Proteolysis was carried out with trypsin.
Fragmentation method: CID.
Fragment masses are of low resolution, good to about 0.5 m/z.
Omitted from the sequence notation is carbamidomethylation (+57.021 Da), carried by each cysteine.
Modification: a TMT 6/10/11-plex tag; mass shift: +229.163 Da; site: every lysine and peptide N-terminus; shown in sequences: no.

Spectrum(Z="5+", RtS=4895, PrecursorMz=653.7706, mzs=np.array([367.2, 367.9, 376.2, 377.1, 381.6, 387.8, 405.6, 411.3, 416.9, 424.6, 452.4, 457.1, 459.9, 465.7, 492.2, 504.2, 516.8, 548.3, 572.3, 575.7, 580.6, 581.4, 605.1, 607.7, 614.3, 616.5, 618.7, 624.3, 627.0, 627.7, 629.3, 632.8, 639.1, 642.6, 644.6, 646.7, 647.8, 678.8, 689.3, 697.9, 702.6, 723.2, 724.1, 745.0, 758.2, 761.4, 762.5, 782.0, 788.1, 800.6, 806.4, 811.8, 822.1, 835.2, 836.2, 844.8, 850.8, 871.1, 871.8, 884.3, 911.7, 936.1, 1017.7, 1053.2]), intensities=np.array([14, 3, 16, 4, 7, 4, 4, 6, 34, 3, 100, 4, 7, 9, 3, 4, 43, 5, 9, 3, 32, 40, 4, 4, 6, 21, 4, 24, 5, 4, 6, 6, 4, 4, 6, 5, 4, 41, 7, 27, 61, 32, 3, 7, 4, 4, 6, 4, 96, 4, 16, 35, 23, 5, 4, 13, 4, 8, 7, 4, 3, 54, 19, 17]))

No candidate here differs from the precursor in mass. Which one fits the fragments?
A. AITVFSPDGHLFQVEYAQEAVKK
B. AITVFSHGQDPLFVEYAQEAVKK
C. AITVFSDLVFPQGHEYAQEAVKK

A, sequence AITVFSPDGHLFQVEYAQEAVKK. Matched b and y fragment ions: 25 for A, 23 for B and 21 for C.

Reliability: 99%
Peaks accounted for: {"367.2": "y2(2+)", "376.2": "y1", "377.1": "y1+i", "416.9": "y3(2+)", "452.4": "y4(2+)", "516.8": "y5(2+)", "616.5": "y7(2+)", "697.9": "y8(2+)", "761.4": "b5", "806.4": "y17(3+)", "822.1": "b13(2+)", "936.1": "b15(2+)", "1017.7": "b16(2+)", "1053.2": "b17(2+)"}